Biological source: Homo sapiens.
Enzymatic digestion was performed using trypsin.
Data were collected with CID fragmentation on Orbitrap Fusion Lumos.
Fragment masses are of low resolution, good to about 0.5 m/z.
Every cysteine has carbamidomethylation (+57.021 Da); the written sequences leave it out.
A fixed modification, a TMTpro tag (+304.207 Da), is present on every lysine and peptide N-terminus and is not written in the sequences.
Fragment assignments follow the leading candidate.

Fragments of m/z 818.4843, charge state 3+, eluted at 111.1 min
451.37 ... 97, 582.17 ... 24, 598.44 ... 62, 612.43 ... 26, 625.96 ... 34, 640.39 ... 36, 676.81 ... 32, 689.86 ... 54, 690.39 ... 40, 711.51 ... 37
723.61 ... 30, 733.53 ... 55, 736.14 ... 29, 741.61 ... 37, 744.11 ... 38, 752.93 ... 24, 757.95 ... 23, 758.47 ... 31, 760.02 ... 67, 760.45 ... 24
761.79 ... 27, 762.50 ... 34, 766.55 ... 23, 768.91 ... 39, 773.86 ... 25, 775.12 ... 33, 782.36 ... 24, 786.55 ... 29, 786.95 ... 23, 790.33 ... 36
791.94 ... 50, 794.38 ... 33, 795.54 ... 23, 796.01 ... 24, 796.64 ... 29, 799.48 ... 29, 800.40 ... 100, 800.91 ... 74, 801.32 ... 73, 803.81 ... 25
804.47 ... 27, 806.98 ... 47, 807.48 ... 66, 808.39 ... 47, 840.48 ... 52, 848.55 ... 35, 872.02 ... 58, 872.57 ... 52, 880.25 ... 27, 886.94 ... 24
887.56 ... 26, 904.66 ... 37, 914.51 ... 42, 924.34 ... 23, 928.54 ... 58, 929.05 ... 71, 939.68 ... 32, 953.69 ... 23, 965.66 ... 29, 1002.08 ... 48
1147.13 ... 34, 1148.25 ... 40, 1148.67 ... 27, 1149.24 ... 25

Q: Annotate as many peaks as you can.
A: 451.37 is y1 +K, 598.44 is y2 +F, 711.51 is y3 +L, 840.48 is y4 +E, 939.68 is y5 +V, 794.38 is y11++, 965.66 is b3 +EKV, 625.96 is b6++ +GEV, 676.81 is b7++ +T, 757.95 is b8++ +Y, 807.48 is b9++ +V, 872.02 is b10++ +E, 928.54 is b11++ +L, 1002.08 is b12++ +F, 736.14 is y10-H2O++

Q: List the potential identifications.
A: {"EKVGEVTYVELFK": 0.99}

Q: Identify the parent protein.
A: Myelin expression factor 2 (MYEF2, Q9P2K5), residues 122 to 134.

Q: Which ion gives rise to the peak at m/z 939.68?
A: m/z 939.68 is y5: the last 5 residues (VELFK), charge 1+.

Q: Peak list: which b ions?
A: b3, b6, b7, b8, b9, b10, b11 and b12.

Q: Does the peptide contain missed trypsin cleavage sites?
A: No cut occurred after K2, so the count is 1.